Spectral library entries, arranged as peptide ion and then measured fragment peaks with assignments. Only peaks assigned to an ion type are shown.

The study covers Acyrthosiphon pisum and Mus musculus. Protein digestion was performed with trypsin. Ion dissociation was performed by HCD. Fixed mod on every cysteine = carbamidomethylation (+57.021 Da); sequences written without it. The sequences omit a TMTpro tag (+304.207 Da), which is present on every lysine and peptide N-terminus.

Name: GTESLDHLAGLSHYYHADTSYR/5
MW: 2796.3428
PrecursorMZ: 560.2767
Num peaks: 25
110.07 100 imm H
136.08 24 imm Y
175.12 16 y1
305.21 19 intact tag
362.24 8 b1
425.20 6 y7 2+
425.22 6 y3
463.28 10 b2
522.77 14 b7 2+
526.26 20 y4
579.31 6 b8 2+
592.33 12 b3
614.83 5 b9 2+
641.29 17 y5
643.34 9 b10 2+
661.35 5 b4-H2O
679.36 12 b4
712.33 21 y6
734.39 5 b12-H2O 2+
743.40 6 b12 2+
820.88 8 y14 2+
849.38 12 y7
907.47 16 b6
1012.45 14 y8
1175.51 9 y9
Match confidence: high